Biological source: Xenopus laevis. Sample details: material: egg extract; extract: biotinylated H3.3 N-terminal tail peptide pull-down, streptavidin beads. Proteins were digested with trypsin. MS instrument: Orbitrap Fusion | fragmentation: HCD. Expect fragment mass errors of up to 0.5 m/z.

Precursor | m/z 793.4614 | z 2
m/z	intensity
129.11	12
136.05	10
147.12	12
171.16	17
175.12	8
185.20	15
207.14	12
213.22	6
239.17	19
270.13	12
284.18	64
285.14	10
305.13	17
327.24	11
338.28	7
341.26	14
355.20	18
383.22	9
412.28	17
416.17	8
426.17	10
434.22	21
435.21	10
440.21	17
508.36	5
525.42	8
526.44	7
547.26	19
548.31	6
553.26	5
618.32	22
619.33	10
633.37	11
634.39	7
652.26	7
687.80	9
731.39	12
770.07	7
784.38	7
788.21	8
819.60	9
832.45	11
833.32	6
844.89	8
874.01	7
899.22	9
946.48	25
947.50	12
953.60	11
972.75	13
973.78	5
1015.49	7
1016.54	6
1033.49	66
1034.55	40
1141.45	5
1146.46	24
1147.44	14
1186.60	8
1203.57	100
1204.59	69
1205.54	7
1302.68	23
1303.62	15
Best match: LGLVGLSNTLAIEGTK
Match probability: 99%
Modified residues: none | Theoretical neutral mass: 1584.9087 Da | Mass error: -0.3 ppm | Bond coverage: 13 of 15 | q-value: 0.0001 | Observed mass: 1584.908 Da
Interpreted peaks: 147.12 y1; 305.13 y3; 434.22 y4; 547.26 y5; 618.32 y6; 731.39 y7; 832.45 y8; 946.48 y9; 1033.49 y10; 1146.46 y11; 1203.57 y12; 1302.68 y13; 171.16 b2; 284.18 b3; 383.22 b4; 440.21 b5; 553.26 b6; 129.11 y1-18; 416.17 y4-18; 1015.49 y10-18; 508.36 y10-18^2; 1186.60 y12-17; 355.20 a4; 412.28 a5; 525.42 a6; 784.38 precursor-18^2; 548.31 y5 iso1; 619.33 y6 iso1; 833.32 y8 iso1; 947.50 y9 iso1; 1034.55 y10 iso1; 1147.44 y11 iso1; 1204.59 y12 iso1; 1303.62 y13 iso1